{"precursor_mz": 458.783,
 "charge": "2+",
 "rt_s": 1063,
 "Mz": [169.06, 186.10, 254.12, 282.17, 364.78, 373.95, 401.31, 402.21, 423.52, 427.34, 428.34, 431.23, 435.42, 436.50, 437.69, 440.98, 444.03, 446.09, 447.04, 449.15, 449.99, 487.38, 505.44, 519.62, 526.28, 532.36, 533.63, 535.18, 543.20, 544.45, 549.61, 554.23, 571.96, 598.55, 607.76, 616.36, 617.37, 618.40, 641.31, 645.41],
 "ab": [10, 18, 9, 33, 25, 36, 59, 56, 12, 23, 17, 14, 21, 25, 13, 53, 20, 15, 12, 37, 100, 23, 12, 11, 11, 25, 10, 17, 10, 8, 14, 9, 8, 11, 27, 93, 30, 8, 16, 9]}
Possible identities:
1. LGTLTQKR: 0.99
Mods: none | Molecular formula: C39H73N13O12 | Monoisotopic mass: 915.5502 Da | Bond coverage: 4 of 7 | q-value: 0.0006 | Measured neutral mass: 915.551 Da | Residues whose order the peaks leave open: L1-G2, Q6-R8
Marked peaks: y3 (431.23) | y4 (532.36) | y5 (645.41) | y6++ (373.95) | b3-H2O (254.12) | parent-H2O++ (449.99)

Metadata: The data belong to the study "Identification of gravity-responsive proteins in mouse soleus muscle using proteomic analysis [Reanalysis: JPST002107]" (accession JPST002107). The sample originates from Mus musculus. Soleus muscle proteins, apparently split into soluble and insoluble fractions, tryptic digestion, LC-MS/MS data-dependent acquisition on LTQ Orbitrap Elite; Mascot search against UniProt, 1% FDR; label-free quantification in Progenesis. Sample conditions: strain: C57BL/6J; material: soleus muscle; treatment: hypergravity. The protein sample was treated with trypsin for digestion. Analysis was carried out on LTQ Orbitrap Elite. Fragment masses are of low resolution, good to about 0.5 m/z.